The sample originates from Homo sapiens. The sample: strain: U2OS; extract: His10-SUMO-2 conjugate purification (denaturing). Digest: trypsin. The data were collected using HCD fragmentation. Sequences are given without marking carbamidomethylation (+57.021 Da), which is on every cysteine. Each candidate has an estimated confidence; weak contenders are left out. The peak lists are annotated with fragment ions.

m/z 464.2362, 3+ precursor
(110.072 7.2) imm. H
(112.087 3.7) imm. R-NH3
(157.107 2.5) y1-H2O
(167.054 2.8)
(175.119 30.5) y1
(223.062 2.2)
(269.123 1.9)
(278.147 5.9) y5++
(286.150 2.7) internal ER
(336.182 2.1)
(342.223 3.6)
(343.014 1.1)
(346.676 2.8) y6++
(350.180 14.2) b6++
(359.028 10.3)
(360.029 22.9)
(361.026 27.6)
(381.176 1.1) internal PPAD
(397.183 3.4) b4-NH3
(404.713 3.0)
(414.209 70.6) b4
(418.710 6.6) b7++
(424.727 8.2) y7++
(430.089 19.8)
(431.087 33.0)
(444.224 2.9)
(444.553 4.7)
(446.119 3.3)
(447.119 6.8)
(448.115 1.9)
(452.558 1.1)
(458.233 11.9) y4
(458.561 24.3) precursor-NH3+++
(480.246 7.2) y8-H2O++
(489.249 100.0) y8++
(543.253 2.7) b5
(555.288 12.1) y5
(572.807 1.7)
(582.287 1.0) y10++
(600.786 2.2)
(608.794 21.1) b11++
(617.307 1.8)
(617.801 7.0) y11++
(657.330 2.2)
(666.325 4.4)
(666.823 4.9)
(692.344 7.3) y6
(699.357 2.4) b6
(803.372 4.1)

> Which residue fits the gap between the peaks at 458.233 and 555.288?
The spacing comes out at 97.055. That corresponds to proline (P), residue mass 97.053.

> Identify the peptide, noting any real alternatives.
RAADERHPPADR, 0.99

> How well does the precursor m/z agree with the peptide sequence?
Error in ppm: +0.4 (calculated m/z 464.2360).